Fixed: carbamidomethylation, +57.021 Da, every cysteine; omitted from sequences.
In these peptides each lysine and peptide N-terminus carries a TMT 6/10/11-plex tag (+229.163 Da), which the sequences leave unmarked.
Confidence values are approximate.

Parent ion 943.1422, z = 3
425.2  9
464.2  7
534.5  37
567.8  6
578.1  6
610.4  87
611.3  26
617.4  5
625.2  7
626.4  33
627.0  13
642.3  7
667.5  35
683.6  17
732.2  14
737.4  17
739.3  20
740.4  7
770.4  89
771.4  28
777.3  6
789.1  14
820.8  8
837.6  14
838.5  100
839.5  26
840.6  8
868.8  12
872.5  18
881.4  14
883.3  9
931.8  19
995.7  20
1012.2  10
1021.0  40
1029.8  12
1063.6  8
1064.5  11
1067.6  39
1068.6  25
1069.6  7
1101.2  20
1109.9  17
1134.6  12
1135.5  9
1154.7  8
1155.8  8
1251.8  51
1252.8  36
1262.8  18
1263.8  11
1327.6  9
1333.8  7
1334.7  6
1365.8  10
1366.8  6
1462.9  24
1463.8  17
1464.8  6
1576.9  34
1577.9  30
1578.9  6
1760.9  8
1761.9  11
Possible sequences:
1. SFCLTPQAQAENPSPSICPPQLR: 0.99
PTMs: only the fixed ones
Chemical formula: C119[13C]4H196N33[15N]O38S2
Calculated mass: 2826.3996 Da
Error: +1.8 ppm
Intensity explained: 79%
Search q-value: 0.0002
Protein match: HECT E3 ubiquitin ligase (PAPYR_11101, A0ABQ8U8Q8)
Species: Paratrimastix pyriformis
Annotation: b2 (464.2), y9 2+ (534.5), y10 2+ (578.1), y5 (610.4), y5 M+1 (611.3), y11-H2O 2+ (617.4), y11 2+ (626.4), b10 2+ (667.5), y12 2+ (683.6), b11 2+ (732.2), b4 (737.4), y6 (770.4), y6 M+1 (771.4), b12 2+ (789.1), b13 2+ (837.6), b5 (838.5), b5 M+1 (839.5), b14 2+ (881.4), y16 2+ or y7 (883.3), y18 2+ (995.7), b17 2+ (1029.8), b7 (1063.6), y9 (1067.6), y9 M+1 (1068.6), b18 2+ (1109.9), b8 (1134.6), b8 M+1 (1135.5), y10 (1154.7), y11 (1251.8), y11 M+1 (1252.8), b9 (1262.8), b9 M+1 (1263.8), b22 2+ (1327.6), b10 (1333.8), b10 M+1 (1334.7), y12 (1365.8), y12 M+1 (1366.8), b11 (1462.9), b11 M+1 (1463.8), b12 (1576.9), b12 M+1 (1577.9), b14 (1760.9)

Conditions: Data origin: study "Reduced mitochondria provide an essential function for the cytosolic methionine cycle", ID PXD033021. The biological source of the sample is Paratrimastix pyriformis. Sample details: material: cells; tmt channels: differential centrifugation subcellular fractions (LOPIT). The peptides result from digestion with trypsin. The mass spectrometer used was Orbitrap Fusion, with CID as the fragmentation method. Fragments were measured at unit resolution, so match them within 0.5 m/z.